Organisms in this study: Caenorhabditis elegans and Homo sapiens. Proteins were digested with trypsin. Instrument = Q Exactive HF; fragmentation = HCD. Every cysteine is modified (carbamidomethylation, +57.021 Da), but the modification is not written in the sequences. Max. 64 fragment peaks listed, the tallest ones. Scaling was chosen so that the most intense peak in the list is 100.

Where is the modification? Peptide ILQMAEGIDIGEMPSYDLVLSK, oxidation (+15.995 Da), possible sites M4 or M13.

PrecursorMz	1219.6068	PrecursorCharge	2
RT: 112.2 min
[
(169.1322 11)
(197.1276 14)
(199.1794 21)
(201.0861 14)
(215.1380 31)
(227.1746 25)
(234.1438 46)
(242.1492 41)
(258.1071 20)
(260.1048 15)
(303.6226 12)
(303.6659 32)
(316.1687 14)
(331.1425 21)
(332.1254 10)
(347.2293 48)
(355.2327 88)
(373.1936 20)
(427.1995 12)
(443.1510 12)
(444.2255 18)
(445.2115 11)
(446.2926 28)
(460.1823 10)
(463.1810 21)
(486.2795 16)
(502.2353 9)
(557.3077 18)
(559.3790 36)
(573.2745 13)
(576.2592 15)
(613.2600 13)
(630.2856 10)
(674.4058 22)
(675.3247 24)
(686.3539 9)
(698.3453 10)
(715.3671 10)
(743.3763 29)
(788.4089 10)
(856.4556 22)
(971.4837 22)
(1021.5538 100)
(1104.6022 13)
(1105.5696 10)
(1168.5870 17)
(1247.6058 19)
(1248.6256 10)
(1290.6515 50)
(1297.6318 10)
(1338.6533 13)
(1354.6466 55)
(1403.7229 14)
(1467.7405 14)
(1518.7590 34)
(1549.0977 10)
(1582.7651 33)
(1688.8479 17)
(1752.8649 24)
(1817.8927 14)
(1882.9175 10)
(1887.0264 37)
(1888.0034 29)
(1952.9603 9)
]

M13 accounts for b7 at 743.3763, y12 at 1354.6466 and y14 at 1582.7651, which M4 cannot do. The modification sits at M13, so the peptide is ILQMAEGIDIGEM[Oxidation]PSYDLVLSK.

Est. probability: 99%
Interpreted peaks: 234.1438 y2; 347.2293 y3; 446.2926 y4; 559.3790 y5; 674.4058 y6; 1021.5538 y9; 1168.5870 y10; 1297.6318 y11; 1354.6466 y12; 1467.7405 y13; 1582.7651 y14; 1752.8649 y16; 1952.9603 y18; 227.1746 b2; 355.2327 b3; 557.3077 b5; 686.3539 b6; 743.3763 b7; 856.4556 b8; 971.4837 b9; 1290.6515 y12-CH4SO; 1518.7590 y14-CH4SO; 199.1794 a2; 201.0861 int(AE); 242.1492 int(LQ); 258.1071 int(AEG); 260.1048 int(QM); 331.1425 int(QMA); 332.1254 int(MAE); 444.2255 int(LQMA); 460.1823 int(QMAE); 463.1810 int(PSYD)